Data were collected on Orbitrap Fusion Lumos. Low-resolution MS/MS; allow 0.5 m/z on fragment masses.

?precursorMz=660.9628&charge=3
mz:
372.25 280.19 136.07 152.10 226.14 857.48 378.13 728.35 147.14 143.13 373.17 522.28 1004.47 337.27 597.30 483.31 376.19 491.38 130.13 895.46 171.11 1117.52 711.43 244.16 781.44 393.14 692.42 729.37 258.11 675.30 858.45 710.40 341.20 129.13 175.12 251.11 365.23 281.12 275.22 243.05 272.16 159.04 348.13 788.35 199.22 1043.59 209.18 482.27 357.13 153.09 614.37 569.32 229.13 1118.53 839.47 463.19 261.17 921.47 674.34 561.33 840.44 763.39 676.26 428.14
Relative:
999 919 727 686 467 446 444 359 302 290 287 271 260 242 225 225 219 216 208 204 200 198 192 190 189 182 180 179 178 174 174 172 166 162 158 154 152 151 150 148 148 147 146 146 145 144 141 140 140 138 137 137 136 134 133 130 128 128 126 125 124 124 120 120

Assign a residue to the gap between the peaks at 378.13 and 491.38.
They sit 113.25 apart, and that matches leucine or isoleucine (L/I) (residue mass 113.08).

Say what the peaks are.
y1-H2O at 129.13, y1-NH3 at 130.13, y1 at 147.14, y2 at 275.22, b3-H3PO4 at 280.19, y3 at 372.25, y3 isotope at 373.17, b3 at 378.13, y4-H2O at 482.27, y4-NH3 at 483.31, b4 at 491.38, b5-H3PO4 at 522.28, y5-NH3 at 597.30, y5 at 614.37, b12-H2O++ at 675.30, b13-H3PO4++ at 692.42, b7-H3PO4 or y6-H2O at 710.40, y6 at 728.35, y6 isotope at 729.37, b8-H3PO4 at 781.44, y7 at 857.48, y7 isotope at 858.45, b9-H3PO4 at 895.46

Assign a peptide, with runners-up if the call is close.
S(ph)PLIESTANMENNQPQK
Posterior probability: 0.98

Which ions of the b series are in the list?
b3 and b4.

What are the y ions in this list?
y1, y2, y3, y5, y6 and y7.